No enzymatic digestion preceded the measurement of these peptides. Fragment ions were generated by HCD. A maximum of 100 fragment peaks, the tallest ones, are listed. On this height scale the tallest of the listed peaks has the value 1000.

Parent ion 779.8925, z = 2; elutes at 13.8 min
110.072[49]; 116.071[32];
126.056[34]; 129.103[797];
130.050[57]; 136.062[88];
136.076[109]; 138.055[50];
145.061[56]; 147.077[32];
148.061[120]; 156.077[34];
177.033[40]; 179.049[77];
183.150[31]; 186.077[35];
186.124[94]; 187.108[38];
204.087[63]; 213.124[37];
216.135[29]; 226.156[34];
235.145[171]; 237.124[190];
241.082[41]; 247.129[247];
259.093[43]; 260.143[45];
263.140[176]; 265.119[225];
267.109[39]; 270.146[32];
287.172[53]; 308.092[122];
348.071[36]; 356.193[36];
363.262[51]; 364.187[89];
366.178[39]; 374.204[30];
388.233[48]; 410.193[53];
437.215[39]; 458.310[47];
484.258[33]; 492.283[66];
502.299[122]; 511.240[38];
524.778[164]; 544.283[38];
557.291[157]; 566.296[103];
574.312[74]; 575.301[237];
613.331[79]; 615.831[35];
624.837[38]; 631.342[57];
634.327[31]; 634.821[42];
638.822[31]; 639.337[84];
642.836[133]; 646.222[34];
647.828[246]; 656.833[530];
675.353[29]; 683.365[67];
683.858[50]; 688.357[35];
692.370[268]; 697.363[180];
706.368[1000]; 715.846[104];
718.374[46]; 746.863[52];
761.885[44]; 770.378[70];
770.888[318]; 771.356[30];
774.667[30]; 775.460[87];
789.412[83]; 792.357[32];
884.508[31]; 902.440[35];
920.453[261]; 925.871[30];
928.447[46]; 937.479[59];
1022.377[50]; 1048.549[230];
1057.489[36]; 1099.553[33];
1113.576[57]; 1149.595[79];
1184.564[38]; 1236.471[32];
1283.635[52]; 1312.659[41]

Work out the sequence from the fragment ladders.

Neutral precursor mass: 1557.770 Da, from m/z 779.8925 at charge 2+.

y fragments, read from the C-terminus, starting with one water and one proton (19.018):
y1 148.061: +129.043 = E
y2 247.129: +99.068 = V
y3 410.193: +163.064 = Y
y4 511.240: +101.047 = T
y5 639.337: +128.097 = K
y6 770.378: +131.041 = M
y8 928.447: +158.069 = a mass that would fit A + S, or G + T
y9 1057.489: +129.042 = E
MH+ - last y ion: 501.29 = an unread stretch

For the b series, read from the N-terminus and start from a proton (1.007):
b2 186.124: +185.117 = a mass that would fit G + K
b3 287.172: +101.048 = T
b4 374.204: +87.032 = S
b5 502.299: +128.095 = K
b6 631.342: +129.043 = E
b7 718.374: +87.032 = S
b8 789.412: +71.038 = A
b9 920.453: +131.041 = M
b10 1048.549: +128.096 = K
b11 1149.595: +101.046 = T
b12 1312.659: +163.064 = Y
Delta (MH+ - H2O - last b): 228.11 = a mass that would fit D + L/I, or E + V, or M + P

Combined: [185.117]TSKESAMKTYVE. These steps give only the mass of each gap.

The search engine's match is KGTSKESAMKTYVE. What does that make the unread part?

185.117: KG, 185.116 by calculation
The whole peptide comes to 1557.771 Da, against 1557.770 measured.

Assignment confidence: 0.99
Matched peaks: 130.050 [y(1)-H2O+], 136.076 [Y immonium], 148.061 [y(1)+], 186.124 [b(2)+], 216.135 [int(SK)], 235.145 [int(YV-CO)], 237.124 [int(TY-CO)], 247.129 [y(2)+], 260.143 [int(MK)], 263.140 [int(YV)], 265.119 [int(TY)], 270.146 [b(3)-NH3+], 287.172 [b(3)+], 356.193 [b(4)-H2O+], 364.187 [int(TYV)], 374.204 [b(4)+], 410.193 [y(3)+], 492.283 [int(KTYV)], 502.299 [b(5)+], 511.240 [y(4)+], 524.778 [b(10)++], 566.296 [b(11)-H2O++], 575.301 [b(11)++], 613.331 [b(6)-H2O+], 631.342 [b(6)+], 639.337 [y(5)+], 647.828 [b(12)-H2O++], 656.833 [b(12)++], 697.363 [b(13)-H2O++], 706.368 [b(13)++], 715.846 [y(13)++], 718.374 [b(7)+], 770.378 [y(6)+], 770.888 [p-H2O++], 789.412 [b(8)+], 902.440 [b(9)-H2O+], 920.453 [b(9)+], 928.447 [y(8)+], 1048.549 [b(10)+], 1057.489 [y(9)+], 1149.595 [b(11)+], 1312.659 [b(12)+]